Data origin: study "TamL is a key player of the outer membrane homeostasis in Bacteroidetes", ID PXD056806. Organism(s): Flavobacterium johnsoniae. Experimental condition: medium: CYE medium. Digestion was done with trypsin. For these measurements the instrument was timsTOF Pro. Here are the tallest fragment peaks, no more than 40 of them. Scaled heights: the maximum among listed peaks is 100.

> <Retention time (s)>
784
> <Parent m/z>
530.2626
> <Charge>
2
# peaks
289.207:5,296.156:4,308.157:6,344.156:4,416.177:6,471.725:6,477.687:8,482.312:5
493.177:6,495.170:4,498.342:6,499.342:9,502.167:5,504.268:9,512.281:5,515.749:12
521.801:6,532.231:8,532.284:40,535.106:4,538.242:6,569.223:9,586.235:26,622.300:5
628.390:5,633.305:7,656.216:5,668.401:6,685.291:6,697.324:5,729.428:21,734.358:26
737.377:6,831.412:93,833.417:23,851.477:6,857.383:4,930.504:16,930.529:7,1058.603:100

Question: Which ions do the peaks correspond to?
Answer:
| m/z | ion |
|---|---|
| 504.27 | y4 |
| 633.31 | y5 |
| 734.36 | y6 |
| 831.41 | y7 |
| 471.73 | y8-H2O++ |
| 308.16 | b3-H2O |
| 586.24 | internal-PTEEE |

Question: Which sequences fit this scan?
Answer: VEPTEEEVK
Certainty: very strong, 99%

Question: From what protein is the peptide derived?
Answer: Translation initiation factor IF-2 (infB, A5FJF9), residues 320 to 328.

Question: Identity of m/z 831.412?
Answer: Peak at m/z 831.412, assigned y7: the last 7 residues (PTEEEVK), charge 1+.